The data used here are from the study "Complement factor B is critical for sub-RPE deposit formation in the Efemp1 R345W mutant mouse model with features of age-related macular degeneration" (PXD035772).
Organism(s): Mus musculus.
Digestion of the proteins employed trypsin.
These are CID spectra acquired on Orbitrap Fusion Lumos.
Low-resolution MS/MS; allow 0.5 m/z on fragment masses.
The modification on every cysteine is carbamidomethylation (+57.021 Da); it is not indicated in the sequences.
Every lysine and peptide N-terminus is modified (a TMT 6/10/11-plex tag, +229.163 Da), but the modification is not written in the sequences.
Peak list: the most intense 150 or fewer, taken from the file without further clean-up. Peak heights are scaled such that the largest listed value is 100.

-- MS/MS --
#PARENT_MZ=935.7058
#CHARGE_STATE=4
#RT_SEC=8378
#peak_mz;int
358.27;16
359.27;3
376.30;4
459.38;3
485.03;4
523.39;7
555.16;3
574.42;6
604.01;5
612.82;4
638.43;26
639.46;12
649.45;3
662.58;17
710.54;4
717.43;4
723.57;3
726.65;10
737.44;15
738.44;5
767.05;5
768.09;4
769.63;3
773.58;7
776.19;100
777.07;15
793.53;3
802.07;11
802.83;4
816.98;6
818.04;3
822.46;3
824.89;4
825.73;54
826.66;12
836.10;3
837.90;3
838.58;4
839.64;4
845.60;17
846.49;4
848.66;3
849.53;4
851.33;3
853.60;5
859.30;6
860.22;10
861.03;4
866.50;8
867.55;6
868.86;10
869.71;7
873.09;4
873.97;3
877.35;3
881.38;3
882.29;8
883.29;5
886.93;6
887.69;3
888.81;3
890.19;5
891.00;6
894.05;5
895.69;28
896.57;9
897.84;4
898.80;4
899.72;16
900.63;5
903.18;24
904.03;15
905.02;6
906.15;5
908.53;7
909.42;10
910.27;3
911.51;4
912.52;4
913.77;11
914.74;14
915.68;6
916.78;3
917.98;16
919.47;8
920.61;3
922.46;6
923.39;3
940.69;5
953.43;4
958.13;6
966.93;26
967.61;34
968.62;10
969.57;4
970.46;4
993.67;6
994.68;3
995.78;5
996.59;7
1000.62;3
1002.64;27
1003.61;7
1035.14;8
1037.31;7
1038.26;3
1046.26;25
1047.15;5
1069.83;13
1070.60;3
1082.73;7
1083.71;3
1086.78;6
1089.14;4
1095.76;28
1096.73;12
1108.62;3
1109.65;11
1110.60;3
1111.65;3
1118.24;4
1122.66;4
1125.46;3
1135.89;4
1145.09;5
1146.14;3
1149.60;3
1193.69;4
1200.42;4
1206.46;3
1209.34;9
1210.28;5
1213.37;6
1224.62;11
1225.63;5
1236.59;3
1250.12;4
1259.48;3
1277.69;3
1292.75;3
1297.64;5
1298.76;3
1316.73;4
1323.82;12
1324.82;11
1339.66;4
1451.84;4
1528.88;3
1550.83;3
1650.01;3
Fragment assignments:
358.27 b1
359.27 b1+i
376.30 y1
523.39 y2
638.43 y3
662.58 b11^2
710.54 b5
726.65 b12^2
737.44 y4
738.44 y4+i
776.19 b13^2
802.07 y12^2
825.73 b14^2
838.58 b6
845.60 y13^2
849.53 y5-NH3
866.50 y5
867.55 y5+i
895.69 b16-H2O^2
903.18 y14^2
966.93 y16^2
967.61 y6
996.59 b8
1002.64 y17^2
1046.26 y18^2
1069.83 b20^2
1095.76 y19^2
1109.65 b9
1110.60 b9+i
1145.09 y20^2
1209.34 y21^2
1224.62 b10
1225.63 b10+i
1297.64 y9
1298.76 y9+i
1323.82 b11
1324.82 b11+i
1550.83 b13
1650.01 b14
Putative peptide: QPPSAQTGLDVQVVSAAGDSGTM[Oxidation]SQDTEVDM[Oxidation]K (near certain, 99%)
Modifications: oxidation on M23 and oxidation on M31; Calculated mass: 3738.7970 Da; Mass error: -0.8 ppm; Matched intensity: 51%; Bonds covered: 22 of 31; Organism: Mus musculus; Measured neutral mass: 3738.794 Da; Residues the ladder does not order: P2-A5, T7-G8, A17-G18, G21-M23, S24-D26